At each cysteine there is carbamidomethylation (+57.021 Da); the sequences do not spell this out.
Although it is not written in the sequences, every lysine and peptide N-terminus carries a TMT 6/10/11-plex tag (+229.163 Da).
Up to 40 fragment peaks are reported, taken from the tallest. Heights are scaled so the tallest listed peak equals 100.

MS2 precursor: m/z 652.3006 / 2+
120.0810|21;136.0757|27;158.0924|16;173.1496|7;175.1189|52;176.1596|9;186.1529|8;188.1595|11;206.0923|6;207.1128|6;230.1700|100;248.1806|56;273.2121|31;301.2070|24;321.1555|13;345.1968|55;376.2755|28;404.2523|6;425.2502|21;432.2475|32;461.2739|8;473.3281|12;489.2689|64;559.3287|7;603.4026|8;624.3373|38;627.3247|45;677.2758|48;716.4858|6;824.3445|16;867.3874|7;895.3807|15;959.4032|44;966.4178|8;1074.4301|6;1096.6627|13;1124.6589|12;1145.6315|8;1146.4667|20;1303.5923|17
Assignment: DGCDFAAYR
Confidence: almost certain, 99%
Modified residues: only the fixed ones; Calculated mass: 1302.5866 Da; Bond coverage: 6 of 8
Assignments:
120.0810|21 F immonium;136.0757|27 Y immonium;158.0924|16 y1-NH3+;173.1496|7 none;175.1189|52 y1+;176.1596|9 none;186.1529|8 none;188.1595|11 none;206.0923|6 none;207.1128|6 none;230.1700|100 cleaved tag;248.1806|56 none;273.2121|31 none;301.2070|24 none;321.1555|13 y2-NH3+;345.1968|55 b1+;376.2755|28 none;404.2523|6 none;425.2502|21 none;432.2475|32 none;461.2739|8 none;473.3281|12 none;489.2689|64 none;559.3287|7 none;603.4026|8 none;624.3373|38 none;627.3247|45 y5+;677.2758|48 b4+;716.4858|6 none;824.3445|16 b5+;867.3874|7 a6+;895.3807|15 b6+;959.4032|44 y8+;966.4178|8 b7+;1074.4301|6 none;1096.6627|13 none;1124.6589|12 none;1145.6315|8 none;1146.4667|20 none;1303.5923|17 precursor+

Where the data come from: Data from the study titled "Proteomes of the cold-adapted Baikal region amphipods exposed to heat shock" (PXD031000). Experimental condition: organism: Eulimnogammarus cyaneus; material: whole body; mixed conditions: heat shock (24.6 °C, 24 h), control 6 °C before and after exposition, pooled reference. Proteins were digested with trypsin. Analysis was carried out on Q Exactive. Fragment peaks have been charge-reduced to 1+ wherever their charge could be determined.